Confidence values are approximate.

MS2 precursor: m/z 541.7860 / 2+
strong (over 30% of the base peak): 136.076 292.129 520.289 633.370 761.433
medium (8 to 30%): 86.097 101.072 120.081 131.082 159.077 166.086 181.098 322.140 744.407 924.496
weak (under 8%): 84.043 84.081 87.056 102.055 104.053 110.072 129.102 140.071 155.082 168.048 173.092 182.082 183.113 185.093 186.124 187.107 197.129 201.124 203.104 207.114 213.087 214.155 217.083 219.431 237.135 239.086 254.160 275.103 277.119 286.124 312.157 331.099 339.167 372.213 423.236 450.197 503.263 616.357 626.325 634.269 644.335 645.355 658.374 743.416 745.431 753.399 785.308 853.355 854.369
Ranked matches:
  SAYQIPRTF [0.99]
Modifications: none
Chemical formula: C50H75N13O14
Mass error: +1.7 ppm
Cleavages seen: 6 of 8
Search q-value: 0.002
Organism: Homo sapiens
Identified fragments:
ion	m/z
imm Y	136.076
y4	520.289
y5	633.370
int. YQ	292.129
y6	761.433
imm L/I	86.097
a2	131.082
y7	924.496
imm F	120.081
y6-NH3	744.407
b2	159.077
y1	166.086
imm Q	101.072
b3	322.140
imm Q-NH3	84.043
y4-NH3	503.263
b4	450.197
y3	423.236
int. PR	254.160
y6-H2O	743.416
y6-H2O 2+	372.213

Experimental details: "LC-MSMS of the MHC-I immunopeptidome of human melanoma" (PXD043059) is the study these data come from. Sampled organism(s): Homo sapiens. The sample: extract: MHC class I immunoprecipitated peptides. Peptides analyzed as is, no protease digest. For these measurements the instrument was orbitrap.